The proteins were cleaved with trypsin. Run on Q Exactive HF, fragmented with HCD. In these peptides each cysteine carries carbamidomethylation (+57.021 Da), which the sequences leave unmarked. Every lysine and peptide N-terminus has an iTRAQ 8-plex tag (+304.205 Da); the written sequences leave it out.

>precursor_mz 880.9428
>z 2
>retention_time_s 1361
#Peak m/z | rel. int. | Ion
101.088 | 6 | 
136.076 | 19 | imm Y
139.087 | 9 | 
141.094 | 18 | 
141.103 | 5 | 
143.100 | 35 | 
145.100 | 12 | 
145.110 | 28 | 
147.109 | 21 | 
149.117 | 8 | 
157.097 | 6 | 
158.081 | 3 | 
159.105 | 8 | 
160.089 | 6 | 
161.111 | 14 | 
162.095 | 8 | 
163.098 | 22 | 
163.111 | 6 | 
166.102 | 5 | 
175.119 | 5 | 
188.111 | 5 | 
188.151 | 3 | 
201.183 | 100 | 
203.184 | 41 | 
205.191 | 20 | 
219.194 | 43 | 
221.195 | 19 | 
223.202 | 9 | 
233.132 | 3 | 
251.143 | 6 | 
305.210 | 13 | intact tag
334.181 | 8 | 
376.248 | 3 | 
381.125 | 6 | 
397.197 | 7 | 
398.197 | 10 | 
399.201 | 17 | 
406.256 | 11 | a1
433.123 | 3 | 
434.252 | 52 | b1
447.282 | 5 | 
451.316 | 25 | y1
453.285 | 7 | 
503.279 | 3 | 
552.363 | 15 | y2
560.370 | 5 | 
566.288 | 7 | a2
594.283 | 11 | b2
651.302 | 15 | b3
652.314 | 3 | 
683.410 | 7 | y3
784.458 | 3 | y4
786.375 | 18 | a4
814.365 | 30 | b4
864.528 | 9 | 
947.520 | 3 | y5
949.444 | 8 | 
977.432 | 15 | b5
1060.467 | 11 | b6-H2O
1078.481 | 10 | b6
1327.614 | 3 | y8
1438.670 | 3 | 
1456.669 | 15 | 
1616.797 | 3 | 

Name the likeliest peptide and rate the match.
ECGYYTMTK, 99%

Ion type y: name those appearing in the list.
y1, y2, y3, y4, y5 and y8.